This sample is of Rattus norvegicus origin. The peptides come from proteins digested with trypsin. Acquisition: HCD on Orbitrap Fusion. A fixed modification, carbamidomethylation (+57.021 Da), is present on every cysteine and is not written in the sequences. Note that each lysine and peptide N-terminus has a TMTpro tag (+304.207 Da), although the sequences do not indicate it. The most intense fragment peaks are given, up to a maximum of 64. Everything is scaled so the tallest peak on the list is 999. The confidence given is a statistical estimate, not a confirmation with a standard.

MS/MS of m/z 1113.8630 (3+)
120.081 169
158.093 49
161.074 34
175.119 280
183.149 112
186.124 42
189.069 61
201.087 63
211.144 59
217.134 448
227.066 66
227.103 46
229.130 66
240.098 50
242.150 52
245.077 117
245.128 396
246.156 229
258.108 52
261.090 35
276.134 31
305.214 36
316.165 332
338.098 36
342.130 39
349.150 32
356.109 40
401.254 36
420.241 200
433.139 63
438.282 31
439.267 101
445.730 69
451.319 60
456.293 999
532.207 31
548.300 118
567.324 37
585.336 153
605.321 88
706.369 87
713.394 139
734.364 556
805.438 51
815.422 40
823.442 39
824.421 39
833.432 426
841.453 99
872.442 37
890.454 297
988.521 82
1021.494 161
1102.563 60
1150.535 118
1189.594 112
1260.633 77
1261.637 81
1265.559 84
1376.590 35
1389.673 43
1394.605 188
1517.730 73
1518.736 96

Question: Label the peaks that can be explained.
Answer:
y1: 175.119
y2: 246.156
y4: 456.293
y5: 585.336
y6: 713.394
y7: 841.453
y8: 988.521
y9: 1102.563
y10: 1189.594
y11: 1260.633
y12: 1389.673
y14: 1517.730
b1: 420.241
b2: 548.300
b3: 605.321
b4: 734.364
b5: 833.432
b6: 890.454
b7: 1021.494
b8: 1150.535
b9: 1265.559
b10: 1394.605
y1-NH3: 158.093
y2-NH3: 229.130
y4-H2O: 438.282
y4-NH3: 439.267
y5-H2O: 567.324
y7-H2O: 823.442
y7-NH3: 824.421
b5-H2O: 815.422
b6-H2O: 872.442
b10-H2O: 1376.590
a4: 706.369
a5: 805.438
internal-GM-CO: 161.074
internal-PI-CO: 183.149
internal-GM: 189.069
internal-AE: 201.087
internal-PI: 211.144
internal-PF-CO: 217.134
internal-ED-H2O: 227.066
internal-EP: 227.103
internal-QE-H2O: 240.098
internal-ALG: 242.150
internal-ED: 245.077
internal-PF: 245.128
internal-QE: 258.108
internal-ME: 261.090
internal-FQ: 276.134
internal-PFA: 316.165
internal-DEP: 342.130
internal-SNF: 349.150
internal-GMED: 433.139
F immonium: 120.081
tag ion: 305.214
y11 M+1: 1261.637
y14 M+1: 1518.736

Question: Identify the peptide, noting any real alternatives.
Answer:
- DQGEVGMEDEPFALGAEASNFQQEPIAR | almost certain

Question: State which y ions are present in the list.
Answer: y1, y2, y4, y5, y6, y7, y8, y9, y10, y11, y12 and y14.

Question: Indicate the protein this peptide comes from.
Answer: Synaptopodin (Synpo, Q9Z327), residues 643 to 670.

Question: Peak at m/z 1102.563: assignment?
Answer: The ion y9 gives the peak at m/z 1102.563; it corresponds to the last 9 residues (NFQQEPIAR), charge 1+.

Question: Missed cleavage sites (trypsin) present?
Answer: Count: 0.